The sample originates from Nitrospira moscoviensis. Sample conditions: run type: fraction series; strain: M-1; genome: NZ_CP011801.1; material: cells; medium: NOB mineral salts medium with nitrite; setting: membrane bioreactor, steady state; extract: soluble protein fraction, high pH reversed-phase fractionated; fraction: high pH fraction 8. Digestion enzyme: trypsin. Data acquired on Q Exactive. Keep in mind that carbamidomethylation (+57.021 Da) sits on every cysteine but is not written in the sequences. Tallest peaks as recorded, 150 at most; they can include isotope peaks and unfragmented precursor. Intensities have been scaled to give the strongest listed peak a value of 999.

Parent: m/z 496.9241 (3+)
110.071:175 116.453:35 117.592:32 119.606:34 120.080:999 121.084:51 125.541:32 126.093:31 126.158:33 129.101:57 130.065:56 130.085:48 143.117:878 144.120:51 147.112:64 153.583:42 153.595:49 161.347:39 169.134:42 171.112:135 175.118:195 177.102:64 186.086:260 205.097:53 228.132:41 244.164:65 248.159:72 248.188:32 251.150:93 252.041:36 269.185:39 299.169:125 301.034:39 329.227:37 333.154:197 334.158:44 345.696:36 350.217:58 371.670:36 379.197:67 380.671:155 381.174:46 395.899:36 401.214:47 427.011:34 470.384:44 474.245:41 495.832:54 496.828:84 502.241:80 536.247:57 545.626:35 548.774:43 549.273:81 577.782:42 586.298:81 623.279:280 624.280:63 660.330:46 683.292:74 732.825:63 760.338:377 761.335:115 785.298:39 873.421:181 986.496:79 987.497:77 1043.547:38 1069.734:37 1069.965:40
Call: GLFGQLLHSMTER
Match confidence: very high
Matched intensity: 73%; Species: Nitrospira moscoviensis; Precursor neutral mass: 1487.750 Da
Peak identities: y1 (175.12) | y4 (536.25) | y5 (623.28) | y6 (760.34) | y6++ (380.67) | y7 (873.42) | y8 (986.50) | y10++ (586.30) | b2 (171.11) | y6-H2O++ (371.67) | y9-H2O++ (548.77) | y9-NH3++ (549.27) | y10-NH3++ (577.78) | a2 (143.12) | internal FG-CO (177.10) | internal GQ (186.09) | internal FG (205.10) | internal LH (251.15) | internal GQL (299.17) | internal FGQ (333.15) | immonium H (110.07) | immonium F (120.08) | immonium F M+1 (121.08) | a2 M+1 (144.12) | internal FGQ M+1 (334.16) | y6++ M+1 (381.17) | y5 M+1 (624.28) | y6 M+1 (761.34) | y8 M+1 (987.50)